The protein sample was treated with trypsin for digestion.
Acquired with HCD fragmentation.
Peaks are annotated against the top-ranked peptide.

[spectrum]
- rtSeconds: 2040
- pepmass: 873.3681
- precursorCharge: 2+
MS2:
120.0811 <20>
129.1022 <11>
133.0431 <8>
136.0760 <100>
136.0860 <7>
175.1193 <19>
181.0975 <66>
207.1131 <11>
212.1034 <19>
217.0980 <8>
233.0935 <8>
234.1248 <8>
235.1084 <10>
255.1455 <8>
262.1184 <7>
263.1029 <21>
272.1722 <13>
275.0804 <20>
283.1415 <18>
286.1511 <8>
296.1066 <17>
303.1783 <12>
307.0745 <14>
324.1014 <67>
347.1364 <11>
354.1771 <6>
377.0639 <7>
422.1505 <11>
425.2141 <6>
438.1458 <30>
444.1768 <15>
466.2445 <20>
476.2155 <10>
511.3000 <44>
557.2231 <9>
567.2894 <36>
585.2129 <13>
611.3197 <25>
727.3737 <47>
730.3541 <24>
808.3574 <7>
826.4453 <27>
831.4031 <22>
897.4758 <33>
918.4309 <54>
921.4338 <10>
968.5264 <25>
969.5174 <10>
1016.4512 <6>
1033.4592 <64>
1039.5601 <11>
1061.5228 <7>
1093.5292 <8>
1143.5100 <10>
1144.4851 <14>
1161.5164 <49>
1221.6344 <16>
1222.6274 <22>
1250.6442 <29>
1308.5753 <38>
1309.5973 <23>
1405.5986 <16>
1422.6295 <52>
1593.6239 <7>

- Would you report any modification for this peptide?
  Affirmative: carbamidomethylation on C2.

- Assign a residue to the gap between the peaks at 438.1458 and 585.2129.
  The difference is 147.0671, which corresponds to phenylalanine (F), residue mass 147.0684.

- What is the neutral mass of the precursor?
  By the relation M = (m/z − 1.00728) × 2, M is 1744.722 Da.

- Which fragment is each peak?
  y(1) +R at 175.12, y(2) +Q at 303.18, y(3) +Y at 466.24, y(4) +T at 567.29, y(5) +Y at 730.35, y(6) +T at 831.40, y(7) +S at 918.43, y(8) +D at 1033.46, y(9) +Q at 1161.52, y(10) +F at 1308.58, y(11) +N at 1422.63, b(2) +YC(cam) at 324.10, b(3) +N at 438.15, b(4) +F at 585.21, y(2)-NH3 at 286.15, y(9)-H2O at 1143.51, y(9)-NH3 at 1144.49, y(11)-NH3 at 1405.60, a(2) at 296.11, NF-CO internal at 234.12, NF internal at 262.12, C(cam)N internal at 275.08, C(cam)NF internal at 422.15, imm. F at 120.08, imm. C(cam) at 133.04, imm. Y at 136.08

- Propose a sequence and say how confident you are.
  - YC(cam)NFQDSTYTYQR | 99%

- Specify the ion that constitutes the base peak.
  m/z 136.0760 = imm. Y; the immonium ion of tyrosine.

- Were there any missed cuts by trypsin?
  None present.

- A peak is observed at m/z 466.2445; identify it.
  Assignment for m/z 466.2445: y(3), i.e. the last 3 residues (YQR), charge 1+.